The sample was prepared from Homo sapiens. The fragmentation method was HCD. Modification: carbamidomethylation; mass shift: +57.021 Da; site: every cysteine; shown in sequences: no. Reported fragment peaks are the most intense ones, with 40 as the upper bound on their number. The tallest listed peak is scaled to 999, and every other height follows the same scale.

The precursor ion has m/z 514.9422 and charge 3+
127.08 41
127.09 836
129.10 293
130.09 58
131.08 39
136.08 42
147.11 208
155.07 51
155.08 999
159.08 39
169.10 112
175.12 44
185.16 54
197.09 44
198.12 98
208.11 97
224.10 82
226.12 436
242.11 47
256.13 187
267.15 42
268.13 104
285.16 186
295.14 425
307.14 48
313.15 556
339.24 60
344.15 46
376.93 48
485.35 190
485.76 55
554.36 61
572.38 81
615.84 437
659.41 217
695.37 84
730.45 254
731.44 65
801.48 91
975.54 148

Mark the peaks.
127.09 a2, 129.10 y1-H2O, 130.09 y1-NH3, 131.08 internal-AS-CO, 147.11 y1, 155.08 b2, 159.08 internal-AS, 169.10 internal-PA, 198.12 a3, 208.11 b3-H2O, 224.10 internal-SPG-H2O, 226.12 b3, 242.11 internal-SPG, 256.13 internal-PAS, 285.16 a4, 295.14 b4-H2O, 313.15 b4, 339.24 internal-PLK, 485.35 y4, 554.36 y5-H2O, 572.38 y5, 615.84 y13++, 659.41 y6, 730.45 y7, 801.48 y8

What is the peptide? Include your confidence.
GPASPGTSSAASSPLKK [confident]

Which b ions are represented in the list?
b2, b3 and b4.